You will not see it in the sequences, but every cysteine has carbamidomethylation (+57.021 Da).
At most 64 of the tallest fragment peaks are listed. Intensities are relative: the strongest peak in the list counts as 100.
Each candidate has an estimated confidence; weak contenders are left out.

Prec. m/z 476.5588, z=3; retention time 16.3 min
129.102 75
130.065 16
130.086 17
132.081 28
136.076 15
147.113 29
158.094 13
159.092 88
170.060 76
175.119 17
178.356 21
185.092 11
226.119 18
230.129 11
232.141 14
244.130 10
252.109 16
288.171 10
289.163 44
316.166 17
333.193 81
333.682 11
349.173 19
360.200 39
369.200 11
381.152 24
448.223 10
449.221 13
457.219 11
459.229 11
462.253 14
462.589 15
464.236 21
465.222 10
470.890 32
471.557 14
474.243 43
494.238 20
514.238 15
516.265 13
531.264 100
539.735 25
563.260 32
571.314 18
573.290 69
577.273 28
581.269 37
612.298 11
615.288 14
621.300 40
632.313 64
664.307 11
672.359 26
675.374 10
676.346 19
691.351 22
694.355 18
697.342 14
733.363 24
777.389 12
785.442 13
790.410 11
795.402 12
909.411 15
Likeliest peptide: WAQDHVDKDWK - 90%
Theoretical neutral mass: 1426.6630 Da; Cleavages seen: 6 of 10; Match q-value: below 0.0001; Protein: Protein PLASTID REDOX INSENSITIVE 2, chloroplastic (PRIN2, Q9XIK0); Position in protein: 163-173; Measured neutral mass: 1426.655 Da
Peak assignments: 147.113: y1 | 333.193: y2 | 448.223: y3 | 790.410: y6 | 464.236: y7++ | 621.300: y10++ | 129.102: y1-H2O | 130.086: y1-NH3 | 316.166: y2-NH3 | 577.273: y9-NH3++ | 612.298: y10-H2O++ | 539.735: b9-NH3++ | 230.129: a2 | 470.890: precursor-NH3+++ | 159.092: imm. W
Likely interfering peptide: GGHELSLTTGNAGGR, charge 3, m/z 476.24; its peaks: 175.119: y1 | 232.141: y2 | 252.109: b3 | 289.163: y3 | 360.200: y4 | 381.152: b4 | 474.243: y5 | 494.238: b5 | 531.264: y6 | 581.269: b6 | 632.313: y7 | 694.355: b7 | 733.363: y8 | 795.402: b8

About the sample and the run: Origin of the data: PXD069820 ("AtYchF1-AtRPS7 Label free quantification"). Species of origin: Arabidopsis thaliana. Label-free proteomics of Arabidopsis seedlings overexpressing AtYchF1 or AtRPS7 in their respective knockdown mutant backgrounds. Lines expressing interaction-deficient mutant forms are included to assess the functional significance of the YchF1–RPS7 interaction, with Columbia wild type as a control. Recorded for this sample: material: whole seedlings; time: 11 days old. Digestion was done with trypsin. Tandem mass spectra were obtained on Orbitrap Fusion Lumos by means of HCD fragmentation.